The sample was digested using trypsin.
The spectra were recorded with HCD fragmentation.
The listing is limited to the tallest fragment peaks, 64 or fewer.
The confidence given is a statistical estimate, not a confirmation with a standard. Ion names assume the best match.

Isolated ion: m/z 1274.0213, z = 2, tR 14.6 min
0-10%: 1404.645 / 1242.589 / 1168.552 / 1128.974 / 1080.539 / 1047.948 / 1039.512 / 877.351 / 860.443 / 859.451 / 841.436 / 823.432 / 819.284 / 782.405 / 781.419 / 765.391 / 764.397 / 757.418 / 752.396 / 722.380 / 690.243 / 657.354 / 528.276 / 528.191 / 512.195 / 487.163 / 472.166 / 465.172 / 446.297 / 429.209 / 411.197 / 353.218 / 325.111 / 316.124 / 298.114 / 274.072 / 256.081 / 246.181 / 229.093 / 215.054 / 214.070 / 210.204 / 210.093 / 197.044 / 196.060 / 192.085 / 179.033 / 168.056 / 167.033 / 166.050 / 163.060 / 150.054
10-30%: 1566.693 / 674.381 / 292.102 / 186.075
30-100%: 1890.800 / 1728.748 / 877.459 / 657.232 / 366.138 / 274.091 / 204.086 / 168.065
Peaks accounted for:
ion	m/z
y2	246.181
y4	446.297
b3	229.093
b5	429.209
b6	528.276
b5-H2O	411.197
ox HexNAc-2H2O	168.065
ox HexNAc-H2O	186.075
ox HexNAc	204.086
ox NeuAc-H2O	274.091
ox NeuAc	292.102
ox HexHexNAc	366.138
ox Hex2HexNAc	528.191
ox HexHexNAcNeuAc	657.232
Y0	674.381
Y1	877.459
Y2	1080.539
Y3	1242.589
Y4	1404.645
Y5	1566.693
Best hit: GGNLSVK, glycosylated (about 1873 Da of glycan, composition uncertain) (prob. 90%)